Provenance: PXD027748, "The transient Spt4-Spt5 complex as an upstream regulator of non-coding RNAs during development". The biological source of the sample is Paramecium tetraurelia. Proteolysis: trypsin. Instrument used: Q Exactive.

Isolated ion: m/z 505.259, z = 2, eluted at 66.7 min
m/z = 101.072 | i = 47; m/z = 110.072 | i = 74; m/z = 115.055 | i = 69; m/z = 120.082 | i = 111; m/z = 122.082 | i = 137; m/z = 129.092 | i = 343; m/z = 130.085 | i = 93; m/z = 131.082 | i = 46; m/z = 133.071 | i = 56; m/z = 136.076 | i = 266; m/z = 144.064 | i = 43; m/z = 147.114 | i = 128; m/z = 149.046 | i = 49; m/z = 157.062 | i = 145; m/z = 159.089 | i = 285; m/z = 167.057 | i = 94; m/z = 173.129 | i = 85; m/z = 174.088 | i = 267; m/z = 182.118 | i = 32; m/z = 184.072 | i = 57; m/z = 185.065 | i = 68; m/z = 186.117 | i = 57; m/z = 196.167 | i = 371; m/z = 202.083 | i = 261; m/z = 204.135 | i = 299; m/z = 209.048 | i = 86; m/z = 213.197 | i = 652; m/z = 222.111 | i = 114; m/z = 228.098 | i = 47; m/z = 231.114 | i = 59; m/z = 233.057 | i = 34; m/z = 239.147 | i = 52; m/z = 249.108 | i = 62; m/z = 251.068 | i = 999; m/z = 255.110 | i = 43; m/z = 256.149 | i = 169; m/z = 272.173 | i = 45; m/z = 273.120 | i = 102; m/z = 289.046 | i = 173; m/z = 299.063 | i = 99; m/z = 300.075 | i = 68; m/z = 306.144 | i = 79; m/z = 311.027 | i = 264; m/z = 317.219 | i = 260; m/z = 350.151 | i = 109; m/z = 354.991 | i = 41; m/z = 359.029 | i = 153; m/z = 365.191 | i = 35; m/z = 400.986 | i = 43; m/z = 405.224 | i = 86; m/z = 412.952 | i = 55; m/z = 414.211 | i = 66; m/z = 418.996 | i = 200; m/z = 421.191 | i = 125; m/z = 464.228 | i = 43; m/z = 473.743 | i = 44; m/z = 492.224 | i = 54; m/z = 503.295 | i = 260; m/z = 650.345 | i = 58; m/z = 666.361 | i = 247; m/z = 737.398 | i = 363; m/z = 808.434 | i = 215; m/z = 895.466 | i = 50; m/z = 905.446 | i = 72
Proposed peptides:
#1 NSAAYWLGK 0.99
Mods: none
Formula: C47H68N12O13
Theoretical neutral mass: 1008.5029 Da
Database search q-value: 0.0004
Order not shown by the fragments: none
Assignments: 130.085 y1-NH3, 136.076 imm(Y), 147.114 y1, 159.089 imm(W), 174.088 a2, 184.072 b2-H2O, 202.083 b2, 204.135 y2, 255.110 b3-H2O, 273.120 b3, 306.144 int AAY, 317.219 y3, 421.191 int AYW, 492.224 int AAYW, 503.295 y4, 666.361 y5, 737.398 y6, 808.434 y7, 895.466 y8